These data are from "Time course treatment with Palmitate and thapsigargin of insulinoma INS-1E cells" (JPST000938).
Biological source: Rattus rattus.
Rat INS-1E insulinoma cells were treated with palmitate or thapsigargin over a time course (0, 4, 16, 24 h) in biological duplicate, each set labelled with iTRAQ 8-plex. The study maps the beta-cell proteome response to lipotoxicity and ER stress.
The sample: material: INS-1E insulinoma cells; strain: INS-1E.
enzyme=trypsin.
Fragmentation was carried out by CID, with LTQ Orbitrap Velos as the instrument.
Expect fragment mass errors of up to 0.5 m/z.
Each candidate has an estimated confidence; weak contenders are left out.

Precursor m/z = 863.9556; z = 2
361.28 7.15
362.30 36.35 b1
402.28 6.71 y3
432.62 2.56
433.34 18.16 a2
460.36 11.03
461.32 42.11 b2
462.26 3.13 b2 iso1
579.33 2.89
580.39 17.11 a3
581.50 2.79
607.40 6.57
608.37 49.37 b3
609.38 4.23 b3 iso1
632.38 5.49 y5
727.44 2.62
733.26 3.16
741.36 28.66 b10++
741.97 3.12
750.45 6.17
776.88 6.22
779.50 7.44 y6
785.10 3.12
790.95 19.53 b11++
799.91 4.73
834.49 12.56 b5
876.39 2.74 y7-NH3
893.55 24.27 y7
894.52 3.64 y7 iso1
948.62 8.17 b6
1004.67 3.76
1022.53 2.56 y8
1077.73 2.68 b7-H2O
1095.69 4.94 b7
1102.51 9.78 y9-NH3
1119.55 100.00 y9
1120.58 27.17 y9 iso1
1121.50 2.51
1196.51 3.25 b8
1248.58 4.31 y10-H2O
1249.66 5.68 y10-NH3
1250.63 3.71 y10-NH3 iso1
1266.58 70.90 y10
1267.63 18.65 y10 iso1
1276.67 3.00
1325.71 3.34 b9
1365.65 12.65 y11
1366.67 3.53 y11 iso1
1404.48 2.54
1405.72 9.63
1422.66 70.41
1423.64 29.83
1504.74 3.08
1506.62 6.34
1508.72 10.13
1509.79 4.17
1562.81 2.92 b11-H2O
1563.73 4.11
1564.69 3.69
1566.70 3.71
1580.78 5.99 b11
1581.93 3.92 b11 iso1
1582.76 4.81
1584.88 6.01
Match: (+304.21)-GVFPENFTERVQ, high
Mods: an iTRAQ 8-plex tag on the N-terminus
Chemical formula: C71[13C]7H119N20[15N]O23
Precursor mass error: -1.5 ppm
Matched intensity: 71%
Cleavages seen: 11 of 11
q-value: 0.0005
Order not shown by the fragments: none